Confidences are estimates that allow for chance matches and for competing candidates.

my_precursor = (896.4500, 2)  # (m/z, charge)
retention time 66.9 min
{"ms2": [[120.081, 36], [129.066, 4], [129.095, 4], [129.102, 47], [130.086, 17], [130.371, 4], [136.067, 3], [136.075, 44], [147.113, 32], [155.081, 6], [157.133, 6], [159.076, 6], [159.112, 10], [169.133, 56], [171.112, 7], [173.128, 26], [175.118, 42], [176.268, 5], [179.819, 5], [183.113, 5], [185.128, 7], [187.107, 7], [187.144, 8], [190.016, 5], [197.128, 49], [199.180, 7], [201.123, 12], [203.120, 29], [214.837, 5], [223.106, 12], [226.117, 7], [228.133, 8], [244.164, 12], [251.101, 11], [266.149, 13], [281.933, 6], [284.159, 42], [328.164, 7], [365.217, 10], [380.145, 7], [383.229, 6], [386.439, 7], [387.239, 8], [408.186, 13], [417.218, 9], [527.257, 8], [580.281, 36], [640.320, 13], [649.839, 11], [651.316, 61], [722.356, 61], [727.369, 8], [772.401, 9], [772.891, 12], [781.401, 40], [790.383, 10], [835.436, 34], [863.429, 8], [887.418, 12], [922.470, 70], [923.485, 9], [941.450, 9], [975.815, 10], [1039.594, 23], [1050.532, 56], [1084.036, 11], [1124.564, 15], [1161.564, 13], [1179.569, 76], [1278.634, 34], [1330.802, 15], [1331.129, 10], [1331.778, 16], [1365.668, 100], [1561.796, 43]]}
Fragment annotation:
175.12	y1
417.22	y3
580.28	y4
651.32	y5
722.36	y6
835.44	y7
922.47	y8
1050.53	y9
1179.57	y10
1278.63	y11
1365.67	y12
1561.80	y14
781.40	y14++
328.16	b3
1161.56	y10-H2O
772.40	y14-H2O++
772.89	y14-NH3++
1124.56	b11-NH3
203.12	a2
157.13	int LA-CO
159.11	int VS-CO
169.13	int VP-CO
173.13	int SL-CO
183.11	int SL-H2O
185.13	int LA
187.11	int VS
197.13	int VP
201.12	int SL
266.15	int PVS-H2O
284.16	int PVS
383.23	int VPVS
136.08	imm(Y)
Peptide: MVPVSVQ[+0.9840]QSLAAYNQR - 98%
Modified residues: deamidation on Q7
Mass error: -7.3 ppm
Explained intensity: 69%
Bond coverage: 13 of 15
Neutral mass: 1790.885 Da

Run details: This sample is of Homo sapiens origin. Protease for the digest: trypsin. Fragmented using HCD.